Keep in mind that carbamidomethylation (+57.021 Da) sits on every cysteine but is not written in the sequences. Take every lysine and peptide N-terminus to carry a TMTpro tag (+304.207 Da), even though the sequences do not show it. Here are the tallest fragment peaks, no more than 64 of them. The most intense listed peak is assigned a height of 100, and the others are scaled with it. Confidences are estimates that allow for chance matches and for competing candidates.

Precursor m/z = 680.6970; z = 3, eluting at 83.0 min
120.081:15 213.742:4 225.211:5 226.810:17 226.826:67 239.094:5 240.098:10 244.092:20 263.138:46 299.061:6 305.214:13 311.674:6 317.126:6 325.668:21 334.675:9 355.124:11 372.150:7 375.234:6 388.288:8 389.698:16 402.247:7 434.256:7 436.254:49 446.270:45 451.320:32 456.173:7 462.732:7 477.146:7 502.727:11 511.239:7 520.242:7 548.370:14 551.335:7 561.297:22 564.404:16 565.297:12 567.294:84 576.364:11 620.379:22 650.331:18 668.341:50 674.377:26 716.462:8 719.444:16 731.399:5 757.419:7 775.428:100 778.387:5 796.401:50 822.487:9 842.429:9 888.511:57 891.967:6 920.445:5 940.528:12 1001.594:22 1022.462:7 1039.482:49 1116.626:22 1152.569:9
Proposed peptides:
1) MMTQQDLITIDALSR (confidence 0.99)
Formula: C80[13C]7H151N21[15N]2O28S2
Precursor mass error: -1.2 ppm
Explained intensity: 57%
Backbone bonds with an ion: 12 of 14
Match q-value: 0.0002
Protein's organism: Bdellovibrio bacteriovorus
Precursor neutral mass: 2039.069 Da
Order not fixed by the main ion series: L13-R15
Assignments: 244.09 is int QD; 305.21 is cleaved tag; 372.15 is int QQD; 375.23 is y3; 436.25 is b1; 446.27 is y4; 561.30 is y5; 567.29 is b2; 650.33 is b3-H2O; 668.34 is b3; 674.38 is y6; 757.42 is y7-H2O; 775.43 is y7; 778.39 is b4-H2O; 796.40 is b4; 888.51 is y8; 1001.59 is y9; 1022.46 is b6-NH3; 1039.48 is b6; 1116.63 is y10; 1152.57 is b7

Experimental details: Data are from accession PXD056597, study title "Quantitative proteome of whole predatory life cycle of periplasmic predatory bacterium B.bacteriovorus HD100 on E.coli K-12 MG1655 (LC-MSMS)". Sample: Bdellovibrio bacteriovorus HD100. The digest was prepared with trypsin. Data acquired on Orbitrap Fusion Lumos.